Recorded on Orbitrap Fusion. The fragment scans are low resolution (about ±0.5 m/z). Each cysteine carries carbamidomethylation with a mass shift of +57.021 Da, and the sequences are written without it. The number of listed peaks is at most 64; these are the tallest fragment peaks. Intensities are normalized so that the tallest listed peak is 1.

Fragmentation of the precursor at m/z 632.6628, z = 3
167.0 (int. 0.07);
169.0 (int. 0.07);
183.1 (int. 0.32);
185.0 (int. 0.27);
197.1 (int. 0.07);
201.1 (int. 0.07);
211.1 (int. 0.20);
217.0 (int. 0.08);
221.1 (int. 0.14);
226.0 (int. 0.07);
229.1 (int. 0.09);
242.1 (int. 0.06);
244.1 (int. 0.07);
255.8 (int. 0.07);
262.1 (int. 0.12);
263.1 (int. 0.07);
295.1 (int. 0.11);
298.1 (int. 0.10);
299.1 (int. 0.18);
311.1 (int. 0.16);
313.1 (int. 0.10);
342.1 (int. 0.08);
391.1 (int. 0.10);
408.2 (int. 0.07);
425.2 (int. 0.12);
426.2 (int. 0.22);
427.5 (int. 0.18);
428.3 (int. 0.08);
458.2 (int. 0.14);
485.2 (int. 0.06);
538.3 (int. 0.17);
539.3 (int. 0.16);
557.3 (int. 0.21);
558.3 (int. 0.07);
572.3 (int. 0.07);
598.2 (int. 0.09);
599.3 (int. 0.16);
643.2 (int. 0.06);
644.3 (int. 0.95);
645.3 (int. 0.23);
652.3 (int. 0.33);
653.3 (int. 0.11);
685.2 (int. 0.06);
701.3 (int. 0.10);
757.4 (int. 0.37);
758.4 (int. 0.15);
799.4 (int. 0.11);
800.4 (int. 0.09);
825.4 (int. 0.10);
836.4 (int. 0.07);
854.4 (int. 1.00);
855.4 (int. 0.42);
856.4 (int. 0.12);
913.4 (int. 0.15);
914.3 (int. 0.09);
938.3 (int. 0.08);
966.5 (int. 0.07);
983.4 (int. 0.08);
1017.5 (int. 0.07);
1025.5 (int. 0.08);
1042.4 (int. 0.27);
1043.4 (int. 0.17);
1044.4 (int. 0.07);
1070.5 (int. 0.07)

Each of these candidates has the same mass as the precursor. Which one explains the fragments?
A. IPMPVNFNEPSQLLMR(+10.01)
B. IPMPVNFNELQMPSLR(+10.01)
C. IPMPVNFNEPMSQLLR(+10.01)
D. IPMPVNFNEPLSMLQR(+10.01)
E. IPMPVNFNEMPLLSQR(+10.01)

Answer: D
The b and y ions that match come to 12 for A, 13 for B, 14 for C, 16 for D and 13 for E.

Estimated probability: 0.99
Peak labels:
185.0 y1
313.1 y2
426.2 y3
557.3 y4
644.3 y5
757.4 y6
854.4 y7
983.4 y8
211.1 b2
342.1 b3
538.3 b5
652.3 b6
799.4 b7
913.4 b8
1042.4 b9
167.0 y1-H2O
295.1 y2-H2O
408.2 y3-H2O
836.4 y7-H2O
966.5 y8-NH3
1025.5 b9-NH3
183.1 a2
558.3 y4 isotope
645.3 y5 isotope
653.3 b6 isotope
758.4 y6 isotope
855.4 y7 isotope
914.3 b8 isotope
1043.4 b9 isotope